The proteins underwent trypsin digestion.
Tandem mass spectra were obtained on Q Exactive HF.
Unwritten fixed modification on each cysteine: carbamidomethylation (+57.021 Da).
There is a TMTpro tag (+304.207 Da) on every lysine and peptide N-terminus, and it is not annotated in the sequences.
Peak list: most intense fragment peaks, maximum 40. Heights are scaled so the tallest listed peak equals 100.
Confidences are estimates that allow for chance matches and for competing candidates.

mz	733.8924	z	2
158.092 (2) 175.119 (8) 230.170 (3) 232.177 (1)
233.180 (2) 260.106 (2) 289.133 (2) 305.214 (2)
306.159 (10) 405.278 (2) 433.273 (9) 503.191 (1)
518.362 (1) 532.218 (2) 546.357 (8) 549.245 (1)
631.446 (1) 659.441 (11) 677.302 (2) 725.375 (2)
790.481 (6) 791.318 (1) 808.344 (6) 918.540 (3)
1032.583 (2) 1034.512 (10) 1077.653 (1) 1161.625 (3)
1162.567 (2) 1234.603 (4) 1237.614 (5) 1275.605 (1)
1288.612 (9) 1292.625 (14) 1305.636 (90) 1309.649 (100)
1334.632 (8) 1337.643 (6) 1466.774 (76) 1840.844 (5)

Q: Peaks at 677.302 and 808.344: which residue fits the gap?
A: A residue mass of 131.040, that of methionine (M), matches the observed gap of 131.042.

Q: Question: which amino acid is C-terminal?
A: It is arginine (R).

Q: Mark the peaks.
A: [(175.119, "y1 +R"), (306.159, "y2 +M"), (549.245, "y4 +NE"), (677.302, "y5 +Q"), (808.344, "y6 +M"), (1034.512, "y8 +LI"), (433.273, "b1 +Q"), (546.357, "b2 +L"), (659.441, "b3 +I"), (790.481, "b4 +M"), (918.540, "b5 +Q"), (1032.583, "b6 +N"), (1161.625, "b7 +E"), (158.092, "y1-NH3"), (289.133, "y2-NH3"), (532.218, "y4-NH3"), (791.318, "y6-NH3"), (405.278, "a1"), (518.362, "a2"), (631.446, "a3"), (725.375, "parent-NH3^2+"), (1466.774, "parent"), (503.191, "MQNE internal"), (305.214, "intact tag")]

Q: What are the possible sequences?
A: QLIMQNEMR - 99%